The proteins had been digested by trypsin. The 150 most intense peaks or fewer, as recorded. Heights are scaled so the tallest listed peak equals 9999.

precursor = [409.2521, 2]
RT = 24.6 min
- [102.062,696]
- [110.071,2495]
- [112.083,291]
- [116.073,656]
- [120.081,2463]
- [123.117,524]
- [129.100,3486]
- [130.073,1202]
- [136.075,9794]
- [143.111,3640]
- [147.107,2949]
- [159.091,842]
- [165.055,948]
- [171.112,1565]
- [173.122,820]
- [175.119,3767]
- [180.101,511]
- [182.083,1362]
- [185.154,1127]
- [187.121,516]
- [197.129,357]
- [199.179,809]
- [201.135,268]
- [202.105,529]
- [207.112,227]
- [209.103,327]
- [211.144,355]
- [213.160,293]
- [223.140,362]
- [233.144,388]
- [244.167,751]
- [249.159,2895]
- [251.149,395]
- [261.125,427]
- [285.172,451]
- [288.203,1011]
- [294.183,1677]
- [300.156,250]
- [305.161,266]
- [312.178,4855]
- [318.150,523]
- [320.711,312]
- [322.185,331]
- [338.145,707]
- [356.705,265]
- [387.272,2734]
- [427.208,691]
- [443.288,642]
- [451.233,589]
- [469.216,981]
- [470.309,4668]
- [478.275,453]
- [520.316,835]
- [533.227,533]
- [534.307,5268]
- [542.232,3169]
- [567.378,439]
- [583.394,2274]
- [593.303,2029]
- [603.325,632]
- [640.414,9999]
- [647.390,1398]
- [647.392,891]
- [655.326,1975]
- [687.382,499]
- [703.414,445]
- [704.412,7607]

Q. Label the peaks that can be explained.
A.
y1+ +R	175.119
y2+ +I	288.203
y3+ +V	387.272
y4+ +M[Oxidation]	534.307
y5+ +I	647.390
y6+ +G	704.412
b2+ +LG	171.112
y4-CH4SO+	470.309
y5-CH4SO+	583.394
y6-CH4SO+	640.414
y6-NH3+	687.382
int. GIM[Oxidation]	318.150

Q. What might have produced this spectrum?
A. LGIM[Oxidation]VIR (very strong)

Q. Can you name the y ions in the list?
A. y1, y2, y3, y4, y5 and y6.

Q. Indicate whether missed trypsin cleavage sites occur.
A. None present.